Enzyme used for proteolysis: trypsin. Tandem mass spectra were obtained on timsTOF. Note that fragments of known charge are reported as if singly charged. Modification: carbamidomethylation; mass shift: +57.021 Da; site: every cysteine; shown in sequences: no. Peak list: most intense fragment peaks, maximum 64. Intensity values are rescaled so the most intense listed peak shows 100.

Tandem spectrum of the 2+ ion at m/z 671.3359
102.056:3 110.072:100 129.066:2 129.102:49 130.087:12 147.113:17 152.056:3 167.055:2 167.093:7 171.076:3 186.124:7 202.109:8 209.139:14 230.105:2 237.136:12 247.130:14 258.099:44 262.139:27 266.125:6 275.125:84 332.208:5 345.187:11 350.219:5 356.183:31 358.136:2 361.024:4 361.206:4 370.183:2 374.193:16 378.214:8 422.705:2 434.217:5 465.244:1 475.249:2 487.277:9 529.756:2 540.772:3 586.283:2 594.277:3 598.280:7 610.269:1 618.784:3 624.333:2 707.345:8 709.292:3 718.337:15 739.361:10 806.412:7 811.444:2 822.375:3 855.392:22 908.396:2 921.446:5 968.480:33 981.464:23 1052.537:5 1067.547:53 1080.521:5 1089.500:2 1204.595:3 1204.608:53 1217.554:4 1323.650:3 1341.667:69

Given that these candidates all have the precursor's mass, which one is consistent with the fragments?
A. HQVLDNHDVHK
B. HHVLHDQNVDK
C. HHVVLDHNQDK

Answer: B
In terms of matched b and y ions, the counts are 7 for A, 20 for B and 10 for C.

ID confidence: confident, 99%
Peak identities:
imm. H 110.07
y1-H2O 129.10
y1-NH3 130.09
y1 147.11
internal-HV-CO 209.14
internal-HV 237.14
a2 247.13
y2 262.14
b2 275.13
internal-HVL 350.22
b3-H2O 356.18
internal-DQN 358.14
y3 361.21
b6(2+) 370.18
b3 374.19
b7(2+) 434.22
internal-VLHD 465.24
y4 475.25
b4 487.28
b9(2+) 540.77
y5-NH3 586.28
b10(2+) 598.28
b5 624.33
y6 718.34
b6 739.36
y7 855.39
y8 968.48
b8 981.46
a9 1052.54
y9 1067.55
b9 1080.52
y10 1204.61
parent 1341.67